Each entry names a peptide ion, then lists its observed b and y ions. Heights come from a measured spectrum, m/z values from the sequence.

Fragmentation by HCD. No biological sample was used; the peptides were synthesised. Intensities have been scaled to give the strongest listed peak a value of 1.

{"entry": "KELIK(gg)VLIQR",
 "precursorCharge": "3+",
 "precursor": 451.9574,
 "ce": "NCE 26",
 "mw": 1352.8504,
 "ions": [
  {"x": 175.1190, "i": 0.06, "annotation": "y1"},
  {"x": 208.6344, "i": 0.03, "annotation": "y3²⁺"},
  {"x": 258.1448, "i": 0.05, "annotation": "b2"},
  {"x": 265.1765, "i": 0.07, "annotation": "y4²⁺"},
  {"x": 303.1775, "i": 0.24, "annotation": "y2"},
  {"x": 314.7107, "i": 0.03, "annotation": "y5²⁺"},
  {"x": 363.7291, "i": 0.15, "annotation": "b5²⁺"},
  {"x": 371.2289, "i": 0.09, "annotation": "b3"},
  {"x": 413.2633, "i": 0.09, "annotation": "b6²⁺"},
  {"x": 416.2616, "i": 0.88, "annotation": "y3"},
  {"x": 435.7796, "i": 0.26, "annotation": "y6²⁺"},
  {"x": 469.8053, "i": 0.08, "annotation": "b7²⁺"},
  {"x": 484.3130, "i": 0.37, "annotation": "b4"},
  {"x": 492.3217, "i": 0.05, "annotation": "y7²⁺"},
  {"x": 526.3474, "i": 0.02, "annotation": "b8²⁺"},
  {"x": 529.3456, "i": 1.00, "annotation": "y4"},
  {"x": 548.8637, "i": 0.02, "annotation": "y8²⁺"},
  {"x": 628.4141, "i": 0.44, "annotation": "y5"},
  {"x": 726.4509, "i": 0.19, "annotation": "b5"},
  {"x": 825.5193, "i": 0.16, "annotation": "b6"},
  {"x": 870.5519, "i": 0.02, "annotation": "y6"},
  {"x": 938.6033, "i": 0.04, "annotation": "b7"}
]}

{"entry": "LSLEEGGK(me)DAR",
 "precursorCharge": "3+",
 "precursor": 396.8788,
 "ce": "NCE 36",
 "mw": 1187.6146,
 "ions": [
  {"x": 175.1190, "i": 0.20, "annotation": "y1"},
  {"x": 201.1234, "i": 0.24, "annotation": "b2"},
  {"x": 246.1561, "i": 1.00, "annotation": "y2"},
  {"x": 280.6612, "i": 0.01, "annotation": "y5²⁺"},
  {"x": 309.1719, "i": 0.23, "annotation": "y6²⁺"},
  {"x": 361.1830, "i": 0.05, "annotation": "y3"},
  {"x": 373.6932, "i": 0.12, "annotation": "y7²⁺"},
  {"x": 438.2145, "i": 0.17, "annotation": "y8²⁺"},
  {"x": 494.7565, "i": 0.09, "annotation": "y9²⁺"},
  {"x": 503.2936, "i": 0.01, "annotation": "y4"},
  {"x": 538.2725, "i": 0.07, "annotation": "y10²⁺"},
  {"x": 560.3151, "i": 0.07, "annotation": "y5"},
  {"x": 617.3365, "i": 0.29, "annotation": "y6"},
  {"x": 686.3356, "i": 0.02, "annotation": "b7"},
  {"x": 746.3792, "i": 0.31, "annotation": "y7"},
  {"x": 875.4218, "i": 0.27, "annotation": "y8"}
]}

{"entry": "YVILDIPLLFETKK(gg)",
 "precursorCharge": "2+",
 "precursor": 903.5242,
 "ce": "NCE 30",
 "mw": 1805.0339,
 "ions": [
  {"x": 261.1557, "i": 0.06, "annotation": "y1"},
  {"x": 263.1390, "i": 0.43, "annotation": "b2"},
  {"x": 376.2231, "i": 0.32, "annotation": "b3"},
  {"x": 389.2507, "i": 0.09, "annotation": "y2"},
  {"x": 489.3072, "i": 0.06, "annotation": "b4"},
  {"x": 490.2984, "i": 0.12, "annotation": "y3"},
  {"x": 545.3188, "i": 0.05, "annotation": "y8²⁺"},
  {"x": 604.3341, "i": 0.36, "annotation": "b5"},
  {"x": 619.3409, "i": 0.08, "annotation": "y4"},
  {"x": 717.4182, "i": 0.09, "annotation": "b6"},
  {"x": 766.4094, "i": 0.11, "annotation": "y5"},
  {"x": 772.4583, "i": 0.03, "annotation": "y12²⁺"},
  {"x": 879.4935, "i": 0.07, "annotation": "y6"},
  {"x": 992.5775, "i": 0.03, "annotation": "y7"},
  {"x": 1089.6302, "i": 1.00, "annotation": "y8"},
  {"x": 1202.7144, "i": 0.11, "annotation": "y9"},
  {"x": 1317.7413, "i": 0.19, "annotation": "y10"},
  {"x": 1430.8253, "i": 0.10, "annotation": "y11"},
  {"x": 1543.9094, "i": 0.03, "annotation": "y12"}
]}